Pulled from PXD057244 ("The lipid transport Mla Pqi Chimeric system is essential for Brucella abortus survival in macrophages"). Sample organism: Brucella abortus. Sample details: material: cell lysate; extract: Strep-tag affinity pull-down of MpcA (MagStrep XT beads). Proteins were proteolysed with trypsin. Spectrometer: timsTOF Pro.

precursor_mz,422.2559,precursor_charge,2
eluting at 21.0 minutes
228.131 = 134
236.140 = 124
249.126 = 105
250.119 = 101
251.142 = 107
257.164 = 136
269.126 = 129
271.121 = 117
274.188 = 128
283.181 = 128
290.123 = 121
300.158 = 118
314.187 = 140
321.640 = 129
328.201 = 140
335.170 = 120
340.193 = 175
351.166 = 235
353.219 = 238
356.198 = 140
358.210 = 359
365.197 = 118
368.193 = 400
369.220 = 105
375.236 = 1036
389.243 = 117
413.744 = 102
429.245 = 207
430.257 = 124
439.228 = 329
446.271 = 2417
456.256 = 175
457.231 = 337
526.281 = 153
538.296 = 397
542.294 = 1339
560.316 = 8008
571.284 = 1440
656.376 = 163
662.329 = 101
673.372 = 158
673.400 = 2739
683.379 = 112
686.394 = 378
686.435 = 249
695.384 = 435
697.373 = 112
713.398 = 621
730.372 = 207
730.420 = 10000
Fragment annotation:
274.19 y2 +VR
375.24 y3 +T
446.27 y4 +A
560.32 y5 +N
673.40 y6 +I
730.42 y7 +G
257.16 y2-17
358.21 y3-17
429.25 y4-17
656.38 y6-17
328.20 y6-18(2+)
713.40 y7-17
413.74 prec-17(2+)
Peptide: IGINATVR
Match confidence: high, 99%
Matched intensity: 74%; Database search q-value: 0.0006; Taxon: Brucella abortus; Precursor neutral mass: 842.497 Da